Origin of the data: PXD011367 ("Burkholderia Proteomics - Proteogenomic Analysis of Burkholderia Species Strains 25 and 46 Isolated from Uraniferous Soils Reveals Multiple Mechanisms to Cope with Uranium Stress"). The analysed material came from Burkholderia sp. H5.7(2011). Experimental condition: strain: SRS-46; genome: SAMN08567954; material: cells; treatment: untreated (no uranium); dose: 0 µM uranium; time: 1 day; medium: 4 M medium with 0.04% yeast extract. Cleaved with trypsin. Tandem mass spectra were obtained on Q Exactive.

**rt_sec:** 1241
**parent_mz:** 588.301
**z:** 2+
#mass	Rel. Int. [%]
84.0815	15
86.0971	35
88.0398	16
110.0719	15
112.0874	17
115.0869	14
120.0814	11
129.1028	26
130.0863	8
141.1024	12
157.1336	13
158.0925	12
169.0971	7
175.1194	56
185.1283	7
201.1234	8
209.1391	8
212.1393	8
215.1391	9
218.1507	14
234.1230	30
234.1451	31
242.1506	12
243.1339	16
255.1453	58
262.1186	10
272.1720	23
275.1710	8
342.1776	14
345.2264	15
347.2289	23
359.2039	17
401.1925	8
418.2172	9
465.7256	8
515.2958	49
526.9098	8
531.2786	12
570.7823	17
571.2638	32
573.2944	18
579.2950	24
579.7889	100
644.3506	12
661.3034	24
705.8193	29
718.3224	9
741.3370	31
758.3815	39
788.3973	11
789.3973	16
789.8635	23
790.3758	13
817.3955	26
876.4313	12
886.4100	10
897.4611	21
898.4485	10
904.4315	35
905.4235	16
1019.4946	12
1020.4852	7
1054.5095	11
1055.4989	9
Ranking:
1. NFRNEGVSPR 0.99
Bond coverage: 8 of 9 | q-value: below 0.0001 | Observed mass: 1174.587 Da
Assignments:
579.7889: precursor-NH3²⁺
255.1453: y2-NH3
175.1194: y1
515.2958: y5
758.3815: y7
904.4315: b8
234.1230: a2
817.3955: b7
579.2950: precursor-H2O²⁺
661.3034: b5
272.1720: y2
897.4611: y8-NH3
359.2039: y3
112.0874: imm R-NH3
789.3973: a7
342.1776: y3-NH3
158.0925: y1-NH3
531.2786: y9²⁺
876.4313: a8
120.0814: imm F
886.4100: b8-H2O
262.1186: b2
418.2172: b3
718.3224: b6
401.1925: b3-NH3